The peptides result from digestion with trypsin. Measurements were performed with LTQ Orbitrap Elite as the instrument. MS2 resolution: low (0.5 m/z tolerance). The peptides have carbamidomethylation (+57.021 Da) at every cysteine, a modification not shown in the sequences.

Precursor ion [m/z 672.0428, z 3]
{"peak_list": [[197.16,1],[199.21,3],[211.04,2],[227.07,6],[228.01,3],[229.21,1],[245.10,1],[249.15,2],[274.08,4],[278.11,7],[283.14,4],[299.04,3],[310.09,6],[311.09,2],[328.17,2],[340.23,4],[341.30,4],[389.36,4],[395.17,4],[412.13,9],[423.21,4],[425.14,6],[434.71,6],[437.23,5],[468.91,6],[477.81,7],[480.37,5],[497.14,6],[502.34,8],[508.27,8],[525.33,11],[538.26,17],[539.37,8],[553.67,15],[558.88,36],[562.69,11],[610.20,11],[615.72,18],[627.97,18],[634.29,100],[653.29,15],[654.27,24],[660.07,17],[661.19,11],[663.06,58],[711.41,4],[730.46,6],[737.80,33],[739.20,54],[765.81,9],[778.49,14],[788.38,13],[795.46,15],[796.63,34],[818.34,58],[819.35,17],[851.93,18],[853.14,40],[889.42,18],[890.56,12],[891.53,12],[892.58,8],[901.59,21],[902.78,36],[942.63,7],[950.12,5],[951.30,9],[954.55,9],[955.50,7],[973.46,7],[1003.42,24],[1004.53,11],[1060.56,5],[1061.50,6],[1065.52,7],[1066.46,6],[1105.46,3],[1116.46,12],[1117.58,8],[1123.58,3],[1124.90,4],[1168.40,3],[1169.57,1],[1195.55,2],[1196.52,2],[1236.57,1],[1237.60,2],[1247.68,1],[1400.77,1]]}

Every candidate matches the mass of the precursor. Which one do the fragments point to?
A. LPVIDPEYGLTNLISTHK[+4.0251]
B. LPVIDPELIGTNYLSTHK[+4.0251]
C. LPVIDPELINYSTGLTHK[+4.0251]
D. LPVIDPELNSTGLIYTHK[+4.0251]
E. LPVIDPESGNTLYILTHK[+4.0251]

Answer: E

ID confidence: 0.99
Fragment assignments:
mz,ion
310.09,b3
389.36,y3
423.21,b4
502.34,y4
538.26,b5
539.37,b5 13C
553.67,y9^2 or b11-H2O^2
562.69,b11^2
634.29,y17^3
739.20,y13^2
778.49,y6
796.63,y14^2
853.14,y15^2
891.53,y7
892.58,y7 13C
902.78,y16^2
951.30,y17^2
1123.58,b11
1236.57,b12